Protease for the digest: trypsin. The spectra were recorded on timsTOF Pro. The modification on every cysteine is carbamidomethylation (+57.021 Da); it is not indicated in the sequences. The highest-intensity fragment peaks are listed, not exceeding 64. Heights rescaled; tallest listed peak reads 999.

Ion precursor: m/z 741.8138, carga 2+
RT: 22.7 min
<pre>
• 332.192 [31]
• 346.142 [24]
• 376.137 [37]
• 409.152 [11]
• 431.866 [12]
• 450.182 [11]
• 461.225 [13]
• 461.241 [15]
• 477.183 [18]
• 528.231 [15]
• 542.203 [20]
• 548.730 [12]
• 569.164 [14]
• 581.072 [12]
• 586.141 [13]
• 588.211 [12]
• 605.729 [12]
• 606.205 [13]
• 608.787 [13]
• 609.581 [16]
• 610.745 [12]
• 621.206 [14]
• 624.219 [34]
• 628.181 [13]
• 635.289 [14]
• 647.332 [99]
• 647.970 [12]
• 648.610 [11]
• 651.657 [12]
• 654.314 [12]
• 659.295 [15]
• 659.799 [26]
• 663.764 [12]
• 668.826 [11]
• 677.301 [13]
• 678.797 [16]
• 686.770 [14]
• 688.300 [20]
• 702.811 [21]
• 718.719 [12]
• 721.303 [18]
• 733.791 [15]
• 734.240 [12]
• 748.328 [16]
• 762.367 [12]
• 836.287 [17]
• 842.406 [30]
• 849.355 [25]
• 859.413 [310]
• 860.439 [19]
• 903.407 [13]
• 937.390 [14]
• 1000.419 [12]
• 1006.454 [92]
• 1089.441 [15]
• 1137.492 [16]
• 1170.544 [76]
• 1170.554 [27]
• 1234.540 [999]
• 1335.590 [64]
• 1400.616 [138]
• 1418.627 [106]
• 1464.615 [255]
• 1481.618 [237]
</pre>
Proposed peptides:
1. M[Oxidation]TPMM[Oxidation]PDSVEANK 0.99
Mods: oxidation on M1 and oxidation on M5
Formula: C59H99N15O23S3
Monoisotopic mass: 1481.6200 Da
Precursor mass error: -4.7 ppm
Explained intensity: 58%
Backbone bonds with an ion: 9 of 12
Observed mass: 1481.613 Da
Residues the ladder does not order: S8-V9, A11-K13
Marked peaks:
ion	m/z
y3	332.192
b3	346.142
int(PMM[Oxidation])	376.137
y4	461.241
b4	477.183
int(PDSVE)	528.231
int(PMM[Oxidation]PD)	588.211
b5-H2O	606.205
b5	624.219
y6	647.332
y12-H2O²⁺	659.295
y7	762.367
b7	836.287
y8	859.413
y9	1006.454
y10	1137.492
y11-CH4SO	1170.544
y11	1234.540
y12	1335.590